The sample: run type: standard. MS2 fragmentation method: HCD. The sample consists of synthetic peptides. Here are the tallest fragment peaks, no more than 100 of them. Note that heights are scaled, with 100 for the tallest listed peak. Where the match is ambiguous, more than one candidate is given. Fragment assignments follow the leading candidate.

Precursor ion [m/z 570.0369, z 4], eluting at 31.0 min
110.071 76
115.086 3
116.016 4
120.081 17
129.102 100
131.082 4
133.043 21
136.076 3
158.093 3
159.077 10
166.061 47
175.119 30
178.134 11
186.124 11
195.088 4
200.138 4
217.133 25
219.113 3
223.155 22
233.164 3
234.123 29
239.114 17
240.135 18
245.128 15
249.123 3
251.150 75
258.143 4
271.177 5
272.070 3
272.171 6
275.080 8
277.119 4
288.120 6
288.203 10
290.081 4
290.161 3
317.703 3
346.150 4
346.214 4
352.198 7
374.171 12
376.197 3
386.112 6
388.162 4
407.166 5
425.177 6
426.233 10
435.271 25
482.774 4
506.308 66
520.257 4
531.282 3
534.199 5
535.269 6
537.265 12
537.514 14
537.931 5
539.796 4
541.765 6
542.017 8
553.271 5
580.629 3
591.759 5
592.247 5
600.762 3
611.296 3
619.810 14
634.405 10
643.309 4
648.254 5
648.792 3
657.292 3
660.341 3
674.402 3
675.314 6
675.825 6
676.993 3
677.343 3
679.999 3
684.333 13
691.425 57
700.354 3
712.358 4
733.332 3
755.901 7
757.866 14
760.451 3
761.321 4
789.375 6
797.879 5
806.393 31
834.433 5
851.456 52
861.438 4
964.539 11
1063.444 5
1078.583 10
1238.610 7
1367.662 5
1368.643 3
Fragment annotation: 175.12 y1 +R, 288.20 y2 +I, 435.27 y3 +F, 506.31 y4 +A, 634.41 y5 +K, 317.70 y5++, 691.43 y6 +G, 346.21 y6++, 851.46 y7 +C(cam), 426.23 y7++, 964.54 y8 +L, 482.77 y8++, 1078.58 y9 +N, 539.80 y9++, 1238.61 y10 +C(cam), 619.81 y10++, 1367.66 y11 +E, 684.33 y11++, 757.87 y12++ +F, 806.39 y13++ +P, 537.93 y13+++, 580.63 y14+++ +K, 541.77 y18++++, 251.15 b2 +IH, 352.20 b3 +T, 158.09 y1-NH3, 271.18 y2-NH3, 674.40 y6-NH3, 834.43 y7-NH3, 531.28 y9-NH3++, 611.30 y10-NH3++, 797.88 y13-NH3++, 861.44 y14-H2O++, 648.79 b11-NH3++, 223.16 a2, 131.08 int TG-CO, 159.08 int TG, 186.12 int GK, 200.14 int KA, 217.13 int PF-CO, 219.11 int AF, 239.11 int HT, 240.14 int EK-H2O, 245.13 int PF, 249.12 int FE-CO, 258.14 int EK, 272.07 int EC(cam)-H2O, 275.08 int C(cam)N, 277.12 int FE, 288.12 int TGE, 290.08 int EC(cam), 374.17 int PFE, 388.16 int C(cam)NL, 425.18 int HTGE, 534.20 int PFEC(cam), 110.07 H immonium, 120.08 F immonium, 133.04 C(cam) immonium, 542.02 y18++++ M+1
Interpretation: IHTGEKPFEC(cam)NLC(cam)GKAFIR
P(correct): 99%
Calculated mass: 2276.1194 Da
Precursor mass error: -0.4 ppm
Share of listed intensity explained: 70%
Bonds covered: 17 of 18
Residues whose order the peaks leave open: G4-E5